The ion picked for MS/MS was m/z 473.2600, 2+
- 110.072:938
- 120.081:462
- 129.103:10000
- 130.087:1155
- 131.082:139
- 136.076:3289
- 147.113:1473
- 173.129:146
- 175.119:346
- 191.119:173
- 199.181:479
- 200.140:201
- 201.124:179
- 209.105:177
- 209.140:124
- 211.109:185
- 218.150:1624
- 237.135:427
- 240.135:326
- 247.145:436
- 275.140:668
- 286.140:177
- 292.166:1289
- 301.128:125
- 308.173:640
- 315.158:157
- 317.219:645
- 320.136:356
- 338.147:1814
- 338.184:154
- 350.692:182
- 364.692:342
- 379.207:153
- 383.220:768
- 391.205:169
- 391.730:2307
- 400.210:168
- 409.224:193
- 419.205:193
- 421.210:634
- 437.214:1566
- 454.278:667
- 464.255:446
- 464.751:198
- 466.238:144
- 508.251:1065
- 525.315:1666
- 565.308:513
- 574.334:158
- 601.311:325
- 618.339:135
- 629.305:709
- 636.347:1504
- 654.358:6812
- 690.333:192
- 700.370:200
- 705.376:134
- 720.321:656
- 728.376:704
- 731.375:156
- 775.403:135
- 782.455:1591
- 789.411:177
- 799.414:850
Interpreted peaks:
y1 +K 147.113
y2 +A 218.150
y3 +V 317.219
y4 +H 454.278
y5 +A 525.315
y6 +E 654.358
y7 +K 782.455
y7++ 391.730
b2 +YK 292.166
b3 +E 421.210
b5 +AH 629.305
b5++ 315.158
b6 +V 728.376
b6++ 364.692
b7 +A 799.414
b7++ 400.210
y1-H2O 129.103
y1-NH3 130.087
y2-H2O 200.140
y2-NH3 201.124
y6-H2O 636.347
y7-NH3++ 383.220
b2-NH3 275.140
b7-H2O++ 391.205
a5 601.311
precursor-H2O++ 464.255
precursor-NH3++ 464.751
internal AH 209.105
internal HV-CO 209.140
internal HV 237.135
internal AHV 308.173
internal EAH-H2O 320.136
internal EAH 338.147
internal EAHV 437.214
H immonium 110.072
Y immonium 136.076
Call: YKEAHVAK, 0.90
Modifications: none | Precursor error: -2.7 ppm | Share of listed intensity explained: 86% | Cleavages seen: 7 of 7 | Source protein: eIF5-mimic protein 1 (BZW2, Q9Y6E2) | Taxon: Homo sapiens | Precursor neutral mass: 944.505 Da

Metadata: The material is from Homo sapiens. These are HCD spectra.